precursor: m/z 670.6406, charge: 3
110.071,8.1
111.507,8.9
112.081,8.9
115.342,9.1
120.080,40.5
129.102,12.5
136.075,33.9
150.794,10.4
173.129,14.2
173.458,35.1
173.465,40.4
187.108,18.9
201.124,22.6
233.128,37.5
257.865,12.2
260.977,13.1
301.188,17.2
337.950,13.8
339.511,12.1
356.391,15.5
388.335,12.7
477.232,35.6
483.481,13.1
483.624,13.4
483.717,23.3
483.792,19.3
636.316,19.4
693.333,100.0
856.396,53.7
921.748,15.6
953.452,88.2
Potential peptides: {"LSVAC[Carboxymethyl]FYGGTPYGGQFER": 0.90}
Elemental formula: C91H128N22O28S; Precursor mass error: +0.5 ppm; Intensity explained: 55%; Bond coverage: 5 of 17; From protein: Nucleolar RNA helicase 2 (DDX21, Q9NR30); Protein positions: 287-304; Taxon: Homo sapiens; Measured neutral mass: 2008.900 Da
Peak assignments: 120.080 = immonium F; 136.075 = immonium Y; 173.129 = a2; 187.108 = int. SV; 201.124 = b2; 477.232 = y8(2+); 636.316 = y5; 693.333 = y6; 856.396 = y7; 953.452 = y8

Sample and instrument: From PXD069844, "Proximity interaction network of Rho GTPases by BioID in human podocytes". The sample originates from Homo sapiens. Experimental condition: material: immortalized podocytes, streptavidin pulldown. Digest: trypsin. Acquired on Orbitrap Fusion.